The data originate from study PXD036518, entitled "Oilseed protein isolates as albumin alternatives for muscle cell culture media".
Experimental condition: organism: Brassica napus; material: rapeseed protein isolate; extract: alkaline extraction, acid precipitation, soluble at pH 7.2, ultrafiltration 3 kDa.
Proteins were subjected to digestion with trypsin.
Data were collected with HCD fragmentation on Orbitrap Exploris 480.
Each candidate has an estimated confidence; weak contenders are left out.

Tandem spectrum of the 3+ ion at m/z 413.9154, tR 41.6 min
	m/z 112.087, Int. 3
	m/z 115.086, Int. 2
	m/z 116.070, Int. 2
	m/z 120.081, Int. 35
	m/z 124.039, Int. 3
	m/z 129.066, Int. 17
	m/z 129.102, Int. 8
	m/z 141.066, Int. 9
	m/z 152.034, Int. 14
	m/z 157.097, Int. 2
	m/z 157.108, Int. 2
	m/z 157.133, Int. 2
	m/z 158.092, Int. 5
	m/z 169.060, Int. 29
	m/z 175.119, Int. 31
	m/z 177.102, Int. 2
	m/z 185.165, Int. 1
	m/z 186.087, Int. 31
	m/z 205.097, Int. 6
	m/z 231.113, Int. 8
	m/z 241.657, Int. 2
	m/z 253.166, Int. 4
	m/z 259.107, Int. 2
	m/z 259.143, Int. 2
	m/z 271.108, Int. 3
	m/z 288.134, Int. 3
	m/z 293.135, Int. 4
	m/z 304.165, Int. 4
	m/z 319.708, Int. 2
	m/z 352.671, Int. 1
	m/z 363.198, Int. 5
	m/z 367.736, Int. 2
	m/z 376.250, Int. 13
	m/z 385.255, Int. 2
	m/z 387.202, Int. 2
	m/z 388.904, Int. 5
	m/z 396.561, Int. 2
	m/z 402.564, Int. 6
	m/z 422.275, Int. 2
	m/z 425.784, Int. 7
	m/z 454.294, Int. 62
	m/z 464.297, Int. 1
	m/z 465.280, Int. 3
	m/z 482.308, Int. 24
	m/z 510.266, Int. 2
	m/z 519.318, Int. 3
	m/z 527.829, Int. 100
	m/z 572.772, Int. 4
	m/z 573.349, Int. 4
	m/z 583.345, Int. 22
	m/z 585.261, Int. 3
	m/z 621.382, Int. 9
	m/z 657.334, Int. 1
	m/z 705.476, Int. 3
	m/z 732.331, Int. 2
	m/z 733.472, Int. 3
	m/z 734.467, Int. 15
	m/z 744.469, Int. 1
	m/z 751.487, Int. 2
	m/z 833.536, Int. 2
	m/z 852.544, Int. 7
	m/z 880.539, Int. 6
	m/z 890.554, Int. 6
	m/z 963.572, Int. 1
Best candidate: GQFGVIRPPLR
How sure: high
Formula: C57H94N18O13 | Monoisotopic mass: 1238.7248 Da | Precursor error: -0.3 ppm | Backbone bonds with an ion: 8 of 10 | Residues whose order the peaks leave open: G1-Q2, P9-L10
Fragment annotation: 527.83 [y9 2+], 454.29 [y8 2+], 120.08 [F immonium], 175.12 [y1], 186.09 [b2], 169.06 [b2-NH3], 482.31 [y4], 583.35 [y10-NH3 2+], 734.47 [y6-NH3], 376.25 [y6 2+], 621.38 [y5-NH3], 129.10 [int. GV-CO], 425.78 [y7 2+], 890.55 [y8-NH3], 205.10 [int. FG], 158.09 [a2], 304.17 [int. FGV], 465.28 [y4-NH3], 112.09 [R-NH3 immonium], 519.32 [y9-NH3 2+], 833.54 [y7-NH3], 319.71 [y5 2+], 177.10 [int. FG-CO], 241.66 [y4 2+], 157.10 [int. GV], 385.26 [y3], 367.74 [y6-NH3 2+], 751.49 [y6], 157.11 [y1-H2O], 464.30 [y4-H2O]